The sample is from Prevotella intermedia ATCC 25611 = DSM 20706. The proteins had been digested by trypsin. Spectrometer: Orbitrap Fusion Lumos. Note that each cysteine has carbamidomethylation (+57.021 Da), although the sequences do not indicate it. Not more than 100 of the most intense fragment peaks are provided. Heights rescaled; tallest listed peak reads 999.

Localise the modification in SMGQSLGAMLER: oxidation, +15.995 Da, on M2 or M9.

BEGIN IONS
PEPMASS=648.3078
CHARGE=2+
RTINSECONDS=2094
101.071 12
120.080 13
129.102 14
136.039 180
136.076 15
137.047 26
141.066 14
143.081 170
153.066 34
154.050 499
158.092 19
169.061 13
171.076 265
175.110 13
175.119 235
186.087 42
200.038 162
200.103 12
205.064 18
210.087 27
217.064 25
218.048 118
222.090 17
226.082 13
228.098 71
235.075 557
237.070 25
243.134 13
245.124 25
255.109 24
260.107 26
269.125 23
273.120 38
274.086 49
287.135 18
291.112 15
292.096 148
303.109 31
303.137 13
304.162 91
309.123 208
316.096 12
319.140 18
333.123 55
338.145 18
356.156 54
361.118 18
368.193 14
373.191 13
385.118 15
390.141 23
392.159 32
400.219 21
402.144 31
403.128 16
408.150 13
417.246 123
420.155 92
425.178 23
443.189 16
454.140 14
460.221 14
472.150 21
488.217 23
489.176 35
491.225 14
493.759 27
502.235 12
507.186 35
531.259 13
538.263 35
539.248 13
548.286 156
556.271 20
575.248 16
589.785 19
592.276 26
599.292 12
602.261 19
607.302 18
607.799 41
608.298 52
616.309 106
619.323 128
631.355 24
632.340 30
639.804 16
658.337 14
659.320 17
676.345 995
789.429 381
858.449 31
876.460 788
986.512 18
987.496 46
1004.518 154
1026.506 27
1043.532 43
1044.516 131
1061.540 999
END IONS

The fragment evidence, y6 at 676.345, y8 at 876.460 and y10 at 1061.540, agrees with M2 but not with M9. The site is M2, that is, SM[Oxidation]GQSLGAMLER.

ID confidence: 99%
Annotated peaks: 101.071 [imm. Q] | 158.092 [y1-NH3] | 171.076 [b2-CH4SO] | 175.119 [y1] | 186.087 [int(GQ)] | 205.064 [int(M[Oxidation]G)] | 217.064 [b2-H2O] | 228.098 [b3-CH4SO] | 235.075 [b2] | 243.134 [int(LE)] | 255.109 [int(GQS-H2O)] | 260.107 [int(GAM)] | 273.120 [int(GQS)] | 274.086 [b3-H2O] | 287.135 [y2-NH3] | 292.096 [b3] | 304.162 [y2] | 333.123 [int(M[Oxidation]GQ)] | 356.156 [b4-CH4SO] | 373.191 [int(LGAM)] | 392.159 [a4] | 400.219 [y3-NH3] | 402.144 [b4-H2O] | 403.128 [b4-NH3] | 417.246 [y3] | 420.155 [b4] | 443.189 [b5-CH4SO] | 489.176 [b5-H2O] | 493.759 [y9-H2O++] | 507.186 [b5] | 531.259 [y4-NH3] | 548.286 [y4] | 556.271 [b6-CH4SO] | 602.261 [b6-H2O] | 616.309 [precursor-CH4SO++] | 619.323 [y5] | 658.337 [y6-H2O] | 659.320 [y6-NH3] | 676.345 [y6] | 789.429 [y7] | 858.449 [y8-H2O] | 876.460 [y8] | 986.512 [y9-H2O] | 987.496 [y9-NH3] | 1004.518 [y9] | 1043.532 [y10-H2O] | 1044.516 [y10-NH3] | 1061.540 [y10]